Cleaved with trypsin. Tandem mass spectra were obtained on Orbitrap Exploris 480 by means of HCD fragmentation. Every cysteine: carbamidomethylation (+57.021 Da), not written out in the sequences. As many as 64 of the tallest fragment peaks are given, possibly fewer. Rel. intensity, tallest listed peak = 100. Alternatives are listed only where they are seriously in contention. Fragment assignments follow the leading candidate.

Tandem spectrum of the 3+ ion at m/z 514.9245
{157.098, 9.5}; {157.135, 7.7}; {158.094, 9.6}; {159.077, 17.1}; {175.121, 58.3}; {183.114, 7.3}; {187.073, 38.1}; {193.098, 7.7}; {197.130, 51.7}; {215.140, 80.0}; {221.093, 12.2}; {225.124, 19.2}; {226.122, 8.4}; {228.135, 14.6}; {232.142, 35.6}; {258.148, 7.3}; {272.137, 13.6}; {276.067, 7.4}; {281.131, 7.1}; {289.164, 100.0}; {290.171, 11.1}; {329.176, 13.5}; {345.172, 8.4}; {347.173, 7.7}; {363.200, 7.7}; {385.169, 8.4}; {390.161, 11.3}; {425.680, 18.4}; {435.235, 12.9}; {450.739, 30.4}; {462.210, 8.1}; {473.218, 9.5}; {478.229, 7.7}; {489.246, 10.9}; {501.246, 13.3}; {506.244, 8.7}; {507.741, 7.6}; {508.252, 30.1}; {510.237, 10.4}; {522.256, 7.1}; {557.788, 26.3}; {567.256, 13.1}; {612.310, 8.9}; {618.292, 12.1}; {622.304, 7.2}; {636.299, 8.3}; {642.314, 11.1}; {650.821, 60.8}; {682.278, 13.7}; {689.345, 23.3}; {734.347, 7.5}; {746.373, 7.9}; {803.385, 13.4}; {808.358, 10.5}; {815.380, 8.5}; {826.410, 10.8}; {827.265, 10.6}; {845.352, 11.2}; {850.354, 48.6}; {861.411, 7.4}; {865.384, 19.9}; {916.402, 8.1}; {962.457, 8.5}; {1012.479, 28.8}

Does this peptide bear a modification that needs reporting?
Reportable modification: yes; deamidation on N11.

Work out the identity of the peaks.
* 289.164 = y2
* 215.140 = a2
* 650.821 = y11 2+
* 175.121 = y1
* 187.073 = int GE
* 450.739 = y7 2+
* 508.252 = y8 2+
* 557.788 = y9 2+
* 225.124 = b2-H2O
* 159.077 = int GE-CO
* 272.137 = y2-NH3
* 329.176 = y5 2+
* 501.246 = y4
* 642.314 = y11-NH3 2+
* 158.094 = y1-NH3
* 622.304 = y10 2+

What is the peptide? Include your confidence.
ELGEVDKDRPN[Deamidated]NR - fairly confident

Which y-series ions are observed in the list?
y1, y2, y4, y5, y7, y8, y9, y10 and y11.